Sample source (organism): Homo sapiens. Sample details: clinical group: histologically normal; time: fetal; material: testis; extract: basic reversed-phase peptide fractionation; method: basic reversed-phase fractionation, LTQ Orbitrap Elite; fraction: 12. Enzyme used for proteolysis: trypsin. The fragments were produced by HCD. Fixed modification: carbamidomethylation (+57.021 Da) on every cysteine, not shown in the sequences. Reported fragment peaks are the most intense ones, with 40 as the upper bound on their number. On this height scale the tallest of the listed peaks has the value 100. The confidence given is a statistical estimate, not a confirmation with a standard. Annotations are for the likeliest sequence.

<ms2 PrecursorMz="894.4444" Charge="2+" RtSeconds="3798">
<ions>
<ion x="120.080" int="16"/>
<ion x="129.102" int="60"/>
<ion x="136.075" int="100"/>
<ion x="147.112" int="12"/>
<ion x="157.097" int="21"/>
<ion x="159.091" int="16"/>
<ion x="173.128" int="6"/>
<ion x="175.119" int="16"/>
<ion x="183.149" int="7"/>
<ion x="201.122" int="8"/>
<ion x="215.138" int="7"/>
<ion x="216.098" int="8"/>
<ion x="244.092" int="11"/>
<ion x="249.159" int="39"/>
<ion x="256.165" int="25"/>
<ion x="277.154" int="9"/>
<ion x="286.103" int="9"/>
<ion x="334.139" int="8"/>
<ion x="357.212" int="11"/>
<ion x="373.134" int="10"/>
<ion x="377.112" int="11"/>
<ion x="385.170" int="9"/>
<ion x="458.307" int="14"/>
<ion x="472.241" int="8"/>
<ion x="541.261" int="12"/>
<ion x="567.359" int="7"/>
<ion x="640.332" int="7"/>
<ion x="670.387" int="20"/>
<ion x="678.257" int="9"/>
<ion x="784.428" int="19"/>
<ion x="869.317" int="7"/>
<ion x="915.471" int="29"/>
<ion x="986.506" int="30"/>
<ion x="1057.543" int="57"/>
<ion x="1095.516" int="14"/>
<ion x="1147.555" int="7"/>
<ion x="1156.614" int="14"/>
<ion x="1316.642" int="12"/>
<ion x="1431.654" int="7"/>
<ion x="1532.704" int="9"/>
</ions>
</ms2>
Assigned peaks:
175.119 → y1 +R
458.307 → y4 +AVL
670.387 → y6 +PD
784.428 → y7 +N
915.471 → y8 +M
986.506 → y9 +A
1057.543 → y10 +A
1156.614 → y11 +V
1316.642 → y12 +C
1532.704 → y14 +TD
157.097 → b1 +[Carbamyl]-L
256.165 → b2 +V
357.212 → b3 +T
472.241 → b4 +D
129.102 → a1
173.128 → internal VT-CO
201.122 → internal VT
377.112 → internal TDC
Top candidate: [Carbamyl]-LVTDCVAAMNPDAVLR, probability 99%
Modified residues: carbamylation on the N-terminus
Precursor mass error: +2.0 ppm
Share of listed intensity explained: 53%
Bond coverage: 12 of 15
Source protein: 3'(2'),5'-bisphosphate nucleotidase 1 (BPNT1, O95861)
Protein positions: 202-217
Neutral mass: 1786.874 Da